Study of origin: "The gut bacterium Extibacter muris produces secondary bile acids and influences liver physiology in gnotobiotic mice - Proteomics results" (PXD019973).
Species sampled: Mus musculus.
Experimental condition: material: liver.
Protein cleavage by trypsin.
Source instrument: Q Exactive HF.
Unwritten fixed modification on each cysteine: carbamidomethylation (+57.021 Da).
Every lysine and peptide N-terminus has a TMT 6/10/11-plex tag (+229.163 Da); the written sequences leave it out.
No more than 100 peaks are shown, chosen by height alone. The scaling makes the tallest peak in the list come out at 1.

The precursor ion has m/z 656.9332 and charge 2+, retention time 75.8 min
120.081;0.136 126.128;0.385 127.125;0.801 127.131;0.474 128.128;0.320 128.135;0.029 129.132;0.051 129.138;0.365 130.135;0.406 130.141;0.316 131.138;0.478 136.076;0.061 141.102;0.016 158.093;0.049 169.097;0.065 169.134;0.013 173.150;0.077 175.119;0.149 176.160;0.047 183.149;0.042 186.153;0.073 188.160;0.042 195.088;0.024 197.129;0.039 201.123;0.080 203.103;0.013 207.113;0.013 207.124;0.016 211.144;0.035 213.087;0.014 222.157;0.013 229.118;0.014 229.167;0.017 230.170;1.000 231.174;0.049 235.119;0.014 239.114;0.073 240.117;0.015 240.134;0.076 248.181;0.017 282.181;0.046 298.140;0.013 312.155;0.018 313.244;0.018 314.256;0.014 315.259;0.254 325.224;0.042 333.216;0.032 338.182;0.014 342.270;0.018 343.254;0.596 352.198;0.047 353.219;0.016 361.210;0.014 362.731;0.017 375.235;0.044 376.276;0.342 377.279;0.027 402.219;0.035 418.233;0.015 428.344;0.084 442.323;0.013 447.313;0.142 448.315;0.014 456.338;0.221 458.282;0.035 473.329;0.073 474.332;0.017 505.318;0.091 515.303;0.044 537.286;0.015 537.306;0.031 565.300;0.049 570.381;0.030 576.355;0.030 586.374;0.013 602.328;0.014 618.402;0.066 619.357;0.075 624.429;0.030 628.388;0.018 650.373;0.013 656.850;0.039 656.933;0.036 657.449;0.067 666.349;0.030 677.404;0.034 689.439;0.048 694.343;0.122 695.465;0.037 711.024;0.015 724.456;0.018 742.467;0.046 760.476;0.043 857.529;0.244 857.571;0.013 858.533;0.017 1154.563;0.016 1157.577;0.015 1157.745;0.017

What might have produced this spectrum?
LIPAAIEK [confident]

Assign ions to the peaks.
376.28 y1+, 505.32 y2+, 618.40 y3+, 689.44 y4+, 760.48 y5+, 857.53 y6+, 343.25 b1+, 456.34 b2+, 624.43 b4+, 695.47 b5+, 742.47 y5-H2O+, 315.26 a1+, 428.34 a2+, 656.93 parent++, 240.13 internal-PAA, 282.18 internal-IPA, 353.22 internal-IPAA, 230.17 tag ion, 126.13 reporter, 127.13 reporter, 127.13 reporter, 128.13 reporter, 128.14 reporter, 129.13 reporter, 129.14 reporter, 130.14 reporter, 130.14 reporter, 131.14 reporter, 231.17 tag ion isotope, 377.28 y1+ isotope, 858.53 y6+ isotope

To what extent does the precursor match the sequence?
From the calculated m/z, 656.9339, an error of -1.0 ppm follows.